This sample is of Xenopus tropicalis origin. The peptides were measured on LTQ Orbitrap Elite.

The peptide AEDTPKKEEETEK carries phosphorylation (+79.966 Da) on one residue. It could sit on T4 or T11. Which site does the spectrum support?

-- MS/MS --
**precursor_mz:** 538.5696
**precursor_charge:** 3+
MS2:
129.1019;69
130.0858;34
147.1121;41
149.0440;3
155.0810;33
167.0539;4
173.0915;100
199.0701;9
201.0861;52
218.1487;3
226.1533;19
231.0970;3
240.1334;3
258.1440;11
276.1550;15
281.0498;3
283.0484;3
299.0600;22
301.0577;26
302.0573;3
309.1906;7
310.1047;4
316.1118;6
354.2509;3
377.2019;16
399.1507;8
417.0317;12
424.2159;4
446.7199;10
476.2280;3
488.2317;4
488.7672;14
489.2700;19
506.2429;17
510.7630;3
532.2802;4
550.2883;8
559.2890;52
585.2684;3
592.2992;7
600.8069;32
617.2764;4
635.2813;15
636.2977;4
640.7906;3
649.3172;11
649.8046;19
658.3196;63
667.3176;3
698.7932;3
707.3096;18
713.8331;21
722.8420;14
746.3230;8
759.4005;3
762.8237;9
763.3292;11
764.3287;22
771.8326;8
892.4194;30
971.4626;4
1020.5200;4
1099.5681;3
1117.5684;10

What is seen for y9++ at 559.2890, y6 at 764.3287 and y7 at 892.4194 fits T4 and does not fit T11. The site of modification is T4; the peptide is AEDT(ph)PKKEEETEK.

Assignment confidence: 0.99
Identified fragments: 129.1019 -> y1-H2O | 130.0858 -> y1-NH3 | 147.1121 -> y1 | 173.0915 -> a2 | 201.0861 -> b2 | 226.1533 -> internal PK | 231.0970 -> internal ET | 258.1440 -> y2-H2O | 276.1550 -> y2 | 316.1118 -> b3 | 354.2509 -> internal PKK | 377.2019 -> y3 | 399.1507 -> b4-H3PO4 | 446.7199 -> y7++ | 488.2317 -> y4-H2O | 506.2429 -> y4 | 510.7630 -> y8++ | 550.2883 -> y9-H2O++ | 559.2890 -> y9++ | 600.8069 -> y10-H3PO4++ | 617.2764 -> y5-H2O | 635.2813 -> y5 | 640.7906 -> y10-H2O++ | 658.3196 -> y11-H3PO4++ | 698.7932 -> y11-NH3++ | 707.3096 -> y11++ | 722.8420 -> y12-H3PO4++ | 746.3230 -> y6-H2O | 762.8237 -> y12-H2O++ | 763.3292 -> y12-H2O++ iso1 | 764.3287 -> y6 | 771.8326 -> y12++ | 892.4194 -> y7 | 1020.5200 -> y8 | 1099.5681 -> y9-H2O | 1117.5684 -> y9